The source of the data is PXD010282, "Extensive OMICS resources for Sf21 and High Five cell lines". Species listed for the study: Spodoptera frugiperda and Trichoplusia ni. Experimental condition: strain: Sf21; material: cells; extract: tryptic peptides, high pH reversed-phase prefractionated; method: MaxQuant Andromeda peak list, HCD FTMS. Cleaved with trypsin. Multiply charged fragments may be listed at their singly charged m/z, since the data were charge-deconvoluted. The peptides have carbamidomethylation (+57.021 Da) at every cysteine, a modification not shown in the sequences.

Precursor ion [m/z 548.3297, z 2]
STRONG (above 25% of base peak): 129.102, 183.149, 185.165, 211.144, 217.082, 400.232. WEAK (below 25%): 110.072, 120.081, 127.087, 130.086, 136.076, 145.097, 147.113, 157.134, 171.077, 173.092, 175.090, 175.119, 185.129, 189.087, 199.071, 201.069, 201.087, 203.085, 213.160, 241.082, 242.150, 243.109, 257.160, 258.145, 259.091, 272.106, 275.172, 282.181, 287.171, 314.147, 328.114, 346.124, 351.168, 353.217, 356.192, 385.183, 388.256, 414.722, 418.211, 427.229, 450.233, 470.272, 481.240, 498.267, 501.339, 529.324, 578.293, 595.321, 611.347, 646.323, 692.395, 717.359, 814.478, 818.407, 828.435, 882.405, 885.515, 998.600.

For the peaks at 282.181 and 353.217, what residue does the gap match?
Peak-to-peak difference 71.036; matches alanine (A), residue mass 71.037.

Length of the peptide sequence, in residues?
It contains 10 residues.

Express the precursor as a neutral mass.
Neutral mass = 2 × (m/z − 1.00728) = 1094.645 Da.

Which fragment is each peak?
y(1) = 147.113, y(2) = 275.172, y(3) = 388.256, y(4) = 501.339, y(7) = 814.478, y(8) = 885.515, y(9) = 998.600, b(2) = 211.144, b(3) = 282.181, b(4) = 353.217, b(6) = 595.321, y(1)-H2O = 129.102, y(1)-NH3 = 130.086, y(2)-H2O = 257.160, y(2)-NH3 = 258.145, b(5)-NH3 = 450.233, b(6)-NH3 = 578.293, a(2) = 183.149, int(ANQ) = 314.147, int(NQI) = 356.192, int(AANQ) = 385.183, int(ANQI) = 427.229

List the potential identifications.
{"PLAANQIIQK": "very strong, 99%"}

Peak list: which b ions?
b2, b3, b4 and b6.